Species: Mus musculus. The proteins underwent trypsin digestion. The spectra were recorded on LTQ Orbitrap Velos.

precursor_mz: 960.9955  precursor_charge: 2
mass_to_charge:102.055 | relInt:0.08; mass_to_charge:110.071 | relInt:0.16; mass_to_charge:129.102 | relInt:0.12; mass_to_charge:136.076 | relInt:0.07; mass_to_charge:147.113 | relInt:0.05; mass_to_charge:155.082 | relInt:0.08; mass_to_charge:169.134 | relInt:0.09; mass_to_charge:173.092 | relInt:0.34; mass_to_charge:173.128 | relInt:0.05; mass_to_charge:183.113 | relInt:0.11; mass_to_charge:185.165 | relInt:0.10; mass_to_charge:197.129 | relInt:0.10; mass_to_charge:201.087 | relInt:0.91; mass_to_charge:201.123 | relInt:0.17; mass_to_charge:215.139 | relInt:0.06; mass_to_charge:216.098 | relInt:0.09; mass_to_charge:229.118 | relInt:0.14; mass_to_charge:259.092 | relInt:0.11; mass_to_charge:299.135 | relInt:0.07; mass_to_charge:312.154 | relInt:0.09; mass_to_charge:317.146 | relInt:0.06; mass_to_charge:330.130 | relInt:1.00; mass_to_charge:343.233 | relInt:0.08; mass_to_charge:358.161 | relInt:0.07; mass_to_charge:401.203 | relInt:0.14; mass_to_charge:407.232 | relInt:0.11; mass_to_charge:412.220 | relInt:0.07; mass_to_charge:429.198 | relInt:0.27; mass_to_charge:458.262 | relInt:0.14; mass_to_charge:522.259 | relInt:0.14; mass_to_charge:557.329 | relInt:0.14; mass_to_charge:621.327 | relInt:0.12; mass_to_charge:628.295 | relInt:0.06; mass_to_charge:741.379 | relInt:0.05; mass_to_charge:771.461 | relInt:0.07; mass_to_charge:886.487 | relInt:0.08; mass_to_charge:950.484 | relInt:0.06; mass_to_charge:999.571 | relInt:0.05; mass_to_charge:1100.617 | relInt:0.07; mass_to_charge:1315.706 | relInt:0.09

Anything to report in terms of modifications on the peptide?
Yes, the peptide bears oxidation on M15.

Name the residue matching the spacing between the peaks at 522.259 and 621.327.
A residue mass of 99.068, that of valine (V), matches the observed gap of 99.068.

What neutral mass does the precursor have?
1919.976 Da, which is the difference m/z − 1.00728 multiplied by 2.

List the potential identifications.
AEEVISQTIDTIVDM(+15.99)IK - confident, 99%

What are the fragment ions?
{"330.130": "b(3)+", "201.087": "b(2)+", "173.092": "a(2)+", "429.198": "b(4)+", "201.123": "internal IS", "557.329": "y(5)-CH4SO+", "401.203": "a(4)+", "458.262": "y(4)-CH4SO+", "522.259": "y(4)+", "229.118": "internal EV", "129.102": "y(1)-H2O+", "621.327": "y(5)+", "259.092": "internal EE", "183.113": "internal IS-H2O", "407.232": "y(3)+", "197.129": "internal TI-H2O", "1315.706": "y(12)-CH4SO+", "216.098": "internal SQ", "886.487": "y(8)-CH4SO+", "343.233": "y(3)-CH4SO+", "102.055": "imm E", "358.161": "internal EEV", "771.461": "y(7)-CH4SO+", "1100.617": "y(10)-CH4SO+", "299.135": "internal SQT-H2O", "215.139": "internal TI", "950.484": "y(8)+", "317.146": "internal SQT", "999.571": "y(9)-CH4SO+", "147.113": "y(1)+", "173.128": "internal IS-CO"}

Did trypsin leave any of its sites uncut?
No missed cleavages.

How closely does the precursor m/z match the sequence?
The error is +0.1 ppm relative to the theoretical m/z of 960.9954.